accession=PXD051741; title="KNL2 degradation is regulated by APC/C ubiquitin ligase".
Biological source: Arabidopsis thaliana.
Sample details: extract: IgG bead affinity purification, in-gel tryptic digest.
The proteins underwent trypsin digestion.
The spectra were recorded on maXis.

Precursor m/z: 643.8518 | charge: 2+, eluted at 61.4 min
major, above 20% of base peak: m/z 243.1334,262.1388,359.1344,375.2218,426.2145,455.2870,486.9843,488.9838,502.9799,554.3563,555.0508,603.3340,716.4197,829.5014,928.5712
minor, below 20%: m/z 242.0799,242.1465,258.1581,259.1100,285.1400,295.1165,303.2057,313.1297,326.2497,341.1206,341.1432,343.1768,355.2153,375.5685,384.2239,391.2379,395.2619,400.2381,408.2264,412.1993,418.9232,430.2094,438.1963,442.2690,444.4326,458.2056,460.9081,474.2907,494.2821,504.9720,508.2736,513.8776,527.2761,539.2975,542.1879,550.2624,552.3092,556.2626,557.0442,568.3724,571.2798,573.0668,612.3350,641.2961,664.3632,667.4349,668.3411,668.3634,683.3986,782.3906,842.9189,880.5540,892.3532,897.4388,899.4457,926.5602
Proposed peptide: N[Deamidated]GWVLLEVLDK (prob. 98%)
Monoisotopic mass: 1285.6918 Da
Error: -2.1 ppm
Bonds covered: 7 of 10
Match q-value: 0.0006
Interpreted peaks: y(2) at 262.1388, y(3) at 375.2218, y(4) at 474.2907, y(5) at 603.3340, y(6) at 716.4197, y(7) at 829.5014, y(8) at 928.5712, b(3) at 359.1344, b(4) at 458.2056, b(5) at 571.2798, b(3)-H2O at 341.1206, a(4) at 430.2094, int. GWV at 343.1768, int. VLLE at 455.2870